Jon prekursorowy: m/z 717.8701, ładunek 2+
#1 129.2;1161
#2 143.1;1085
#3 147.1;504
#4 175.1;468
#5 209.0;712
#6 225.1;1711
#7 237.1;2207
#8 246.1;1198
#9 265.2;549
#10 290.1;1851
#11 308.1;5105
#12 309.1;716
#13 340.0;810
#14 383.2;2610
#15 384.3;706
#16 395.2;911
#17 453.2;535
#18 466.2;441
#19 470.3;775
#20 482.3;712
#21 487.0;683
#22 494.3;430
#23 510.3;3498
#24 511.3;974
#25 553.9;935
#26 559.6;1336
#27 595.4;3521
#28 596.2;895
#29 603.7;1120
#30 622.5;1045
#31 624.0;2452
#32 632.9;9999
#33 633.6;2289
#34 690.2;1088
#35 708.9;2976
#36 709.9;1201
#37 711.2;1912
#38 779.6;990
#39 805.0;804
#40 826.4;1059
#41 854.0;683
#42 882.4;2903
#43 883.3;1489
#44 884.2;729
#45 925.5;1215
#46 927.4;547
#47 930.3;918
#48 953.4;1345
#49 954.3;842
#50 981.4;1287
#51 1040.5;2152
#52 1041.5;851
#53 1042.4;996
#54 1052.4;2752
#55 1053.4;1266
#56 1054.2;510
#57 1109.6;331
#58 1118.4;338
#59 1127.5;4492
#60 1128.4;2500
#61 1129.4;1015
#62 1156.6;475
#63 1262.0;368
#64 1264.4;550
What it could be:
- AVHSDVDSAAVHVK (confidence 0.99)
Modifications: none; Elemental formula: C61H99N19O21; Calculated monoisotopic mass: 1433.7263 Da; Bond coverage: 11 of 13; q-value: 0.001; Protein: Propionyl-CoA carboxylase alpha chain, mitochondrial (pcca.L, A0A1L8HH71); Protein positions: 87-100; Species: Xenopus laevis; Measured neutral mass: 1433.726 Da; Termini: one end was not made by the enzyme; Residues whose order the peaks leave open: A1-V2, S8-A9
Fragment annotation: 143.1 a2, 147.1 y1, 246.1 y2, 290.1 b3-H2O, 308.1 b3, 383.2 y3, 384.3 y3 M+1, 395.2 b4, 482.3 y4, 510.3 b5, 511.3 b5 M+1, 595.4 b12^2, 632.9 y12^2, 708.9 precursor-H2O^2, 711.2 y7, 826.4 y8, 882.4 b9, 883.3 b9 M+1, 925.5 y9, 953.4 b10, 954.3 b10 M+1, 1040.5 y10, 1041.5 y10 M+1, 1052.4 b11, 1053.4 b11 M+1, 1109.6 y11-H2O, 1127.5 y11, 1128.4 y11 M+1

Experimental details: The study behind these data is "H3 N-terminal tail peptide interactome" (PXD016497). The sample was sourced from Xenopus laevis. Conditions of this sample: material: egg extract; extract: biotinylated H3.3 N-terminal tail peptide pull-down, streptavidin beads. Digestion of the proteins employed trypsin. Instrument and fragmentation method: Orbitrap Fusion, HCD. MS2 resolution: low (0.5 m/z tolerance).